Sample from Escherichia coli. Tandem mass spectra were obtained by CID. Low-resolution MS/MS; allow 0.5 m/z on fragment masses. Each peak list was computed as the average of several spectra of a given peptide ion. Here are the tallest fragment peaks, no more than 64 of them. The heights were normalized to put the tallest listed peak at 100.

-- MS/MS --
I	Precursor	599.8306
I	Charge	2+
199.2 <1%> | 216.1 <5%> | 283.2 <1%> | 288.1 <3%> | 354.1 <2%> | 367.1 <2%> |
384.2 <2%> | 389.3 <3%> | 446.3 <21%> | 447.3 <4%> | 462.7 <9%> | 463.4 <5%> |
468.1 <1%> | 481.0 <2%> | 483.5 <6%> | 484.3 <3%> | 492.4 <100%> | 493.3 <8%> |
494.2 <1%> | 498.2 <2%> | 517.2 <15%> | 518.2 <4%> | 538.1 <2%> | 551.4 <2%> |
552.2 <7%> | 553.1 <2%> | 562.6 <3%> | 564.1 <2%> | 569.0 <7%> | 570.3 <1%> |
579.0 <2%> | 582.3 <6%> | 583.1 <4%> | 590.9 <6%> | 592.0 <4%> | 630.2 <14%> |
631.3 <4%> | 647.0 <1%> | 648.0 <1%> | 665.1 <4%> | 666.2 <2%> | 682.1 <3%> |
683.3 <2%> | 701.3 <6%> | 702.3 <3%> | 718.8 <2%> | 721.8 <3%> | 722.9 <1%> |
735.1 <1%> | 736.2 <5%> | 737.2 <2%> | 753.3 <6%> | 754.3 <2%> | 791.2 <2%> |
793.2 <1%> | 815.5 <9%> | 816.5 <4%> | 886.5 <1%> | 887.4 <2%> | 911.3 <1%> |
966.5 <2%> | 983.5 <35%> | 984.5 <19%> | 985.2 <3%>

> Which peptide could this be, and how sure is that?
TNPANALAGTLR
Confidence: 99%
Also possible: nothing close

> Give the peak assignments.
m/z 492.4: y10^2+
m/z 983.5: y10
m/z 446.3: y4
m/z 984.5: y10 M+1
m/z 517.2: y5
m/z 630.2: y6
m/z 815.5: y8
m/z 552.2: b6-17
m/z 569.0: b6
m/z 753.3: b8
m/z 701.3: y7
m/z 590.9: precursor-18^2+
m/z 216.1: b2
m/z 736.2: b8-17
m/z 665.1: b7-17
m/z 447.3: y4 M+1
m/z 816.5: y8 M+1
m/z 631.3: y6 M+1
m/z 518.2: y5 M+1
m/z 389.3: y3
m/z 702.3: y7 M+1
m/z 682.1: b7
m/z 288.1: y2
m/z 553.1: b6-17 M+1
m/z 666.2: b7-17 M+1
m/z 737.2: b8-17 M+1
m/z 754.3: b8 M+1

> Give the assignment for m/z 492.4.
That's y10^2+ at m/z 492.4, in other words the last 10 residues (PANALAGTLR), charge 2+.

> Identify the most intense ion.
The annotation at m/z 492.4 is y10^2+, which stands for the last 10 residues (PANALAGTLR), charge 2+.

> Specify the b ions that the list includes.
b2, b6, b7 and b8.